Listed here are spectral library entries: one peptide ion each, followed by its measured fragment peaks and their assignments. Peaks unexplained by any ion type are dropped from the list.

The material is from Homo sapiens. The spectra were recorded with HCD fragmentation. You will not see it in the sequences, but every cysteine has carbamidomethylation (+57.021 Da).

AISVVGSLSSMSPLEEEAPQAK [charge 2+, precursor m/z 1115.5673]
157.13 10 a2+
159.11 3 SV-CO internal
185.13 12 b2+
187.11 8 SV internal
218.15 8 y2+
219.08 3 SM internal
226.12 16 PQ internal
254.15 30 b3-H2O+
268.16 3 SVV-H2O internal
272.16 17 b3+
286.18 7 SVV internal
297.16 8 APQ internal
343.19 3 SVVG internal
343.23 4 a4+
353.22 46 b4-H2O+
357.21 14 VGSL internal
371.23 14 b4+
426.23 4 y4-NH3+
442.30 4 a5+
443.26 100 y4+
452.29 8 b5-H2O+
470.29 8 b5+
497.27 3 y5-NH3+
514.30 36 y5+
596.34 26 b7-H2O+
598.27 4 PLEEE internal
614.35 8 b7+
625.33 3 y6-H2O+
643.34 14 y6+
669.31 8 PLEEEA internal
709.43 13 b8-H2O+
772.38 20 y7+
901.42 4 y8+
1014.52 8 y9+
1111.56 62 y10+
1198.59 64 y11+
1329.64 25 y12+
1416.65 33 y13+
1503.70 63 y14+
1616.79 19 y15+
1703.82 13 y16+
1760.83 42 y17+
1859.91 10 y18+
Estimated confidence: 99%

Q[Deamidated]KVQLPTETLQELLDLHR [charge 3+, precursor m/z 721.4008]
110.07 6 Imm-H
175.12 32 y1+
187.14 5 TL-CO internal
197.13 5 TL-H2O internal
199.11 6 PT internal
214.16 7 QL-CO internal
215.14 8 TL internal
228.13 31 VQ internal
240.13 57 b2-H2O+
242.15 13 QL internal
258.11 12 QE internal
258.15 16 b2+
310.14 8 PTE-H2O internal
312.18 26 y2+
327.19 7 y5++
328.15 10 PTE internal
339.20 15 b3-H2O+
341.22 12 VQL internal
357.21 32 b3+
383.73 8 y6++
425.26 50 y3+
429.20 16 PTET internal
439.25 6 y7-H2O++
448.25 5 y7++
467.26 10 b4-H2O+
468.25 7 b4-NH3+
469.31 11 KVQL internal
485.27 11 b4+
503.28 15 y8-H2O++
503.77 21 y8-NH3++
512.28 9 y8++
513.78 8 b9++
514.28 9 b9++ isotope
540.29 75 y4+
542.29 13 PTETL internal
561.32 6 b10-H2O++
568.83 9 y9++
580.35 34 b5-H2O+
598.36 39 b5+
619.36 6 y10++
634.35 6 b11++
653.37 94 y5+
670.34 16 PTETLQ internal
689.87 6 b12-H2O++
698.87 12 b12++
715.40 12 precursor-H2O+++
715.73 21 precursor-NH3+++
766.46 70 y6+
773.92 15 y13-H2O++
774.41 16 y13-NH3++
782.92 87 y13++
839.46 29 y14++
877.49 9 y7-H2O+
894.48 11 y15-H2O++
894.99 16 y15-NH3++
895.50 100 y7+
903.49 9 y15++
907.49 8 b8-H2O+
925.50 12 b8+
953.03 14 y16++
1005.55 9 y8-H2O+
1006.54 29 y8-NH3+
1008.54 27 b9-H2O+
1023.56 76 y8+
1026.55 28 b9+
1121.63 10 b10-H2O+
1122.62 9 b10-NH3+
1136.64 16 y9+
1139.63 14 b10+
1237.70 11 y10+
1366.73 5 y11+
1564.84 13 y13+
Estimated confidence: 99%